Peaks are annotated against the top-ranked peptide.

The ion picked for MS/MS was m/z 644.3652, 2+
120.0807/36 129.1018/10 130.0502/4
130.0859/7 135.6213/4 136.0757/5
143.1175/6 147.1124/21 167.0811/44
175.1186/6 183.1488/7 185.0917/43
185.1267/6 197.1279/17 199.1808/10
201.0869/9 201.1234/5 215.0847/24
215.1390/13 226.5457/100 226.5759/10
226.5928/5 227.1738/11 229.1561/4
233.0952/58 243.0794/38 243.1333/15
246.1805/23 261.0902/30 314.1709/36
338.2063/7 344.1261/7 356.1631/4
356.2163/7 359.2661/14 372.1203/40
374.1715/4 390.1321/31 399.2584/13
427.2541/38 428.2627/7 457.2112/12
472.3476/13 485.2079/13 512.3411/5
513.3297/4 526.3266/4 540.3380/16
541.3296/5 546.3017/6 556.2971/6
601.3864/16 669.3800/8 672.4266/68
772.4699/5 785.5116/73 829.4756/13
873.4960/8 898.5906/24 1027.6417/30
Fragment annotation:
- y1 +K, 147.11
- y2 +V, 246.18
- y3 +I, 359.27
- y4 +L, 472.35
- y5 +E, 601.39
- y6 +A, 672.43
- y7 +I, 785.51
- y8 +I, 898.59
- y9 +E, 1027.64
- b2 +EM, 261.09
- b3 +E, 390.13
- y1-H2O, 129.10
- y1-NH3, 130.09
- y2-NH3, 229.16
- b2-H2O, 243.08
- b3-H2O, 372.12
- b4-H2O, 485.21
- a2, 233.10
- internal-IA, 185.13
- internal-II-CO, 199.18
- internal-AE, 201.09
- internal-EI-CO, 215.14
- internal-II, 227.17
- internal-EI, 243.13
- internal-IAE, 314.17
- internal-EII-H2O, 338.21
- internal-MEI-H2O, 356.16
- internal-EII, 356.22
- internal-MEI, 374.17
- internal-EIIA, 427.25
Peptide candidates: {"EMEIIAELIVK": "99%"}
Modifications: none
Calculated monoisotopic mass: 1286.7156 Da
Precursor mass error: +0.2 ppm
Share of listed intensity explained: 61%
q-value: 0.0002
Species: Fervidobacterium changbaicum
Precursor neutral mass: 1286.716 Da

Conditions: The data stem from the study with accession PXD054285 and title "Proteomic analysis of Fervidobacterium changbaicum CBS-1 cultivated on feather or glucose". Sample: Fervidobacterium changbaicum. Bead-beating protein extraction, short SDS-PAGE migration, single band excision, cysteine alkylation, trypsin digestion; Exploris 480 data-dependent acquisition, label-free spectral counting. Experimental condition: strain: CBS-1; genome: CP026721. The proteins were cleaved with trypsin. Measured on Orbitrap Exploris 480.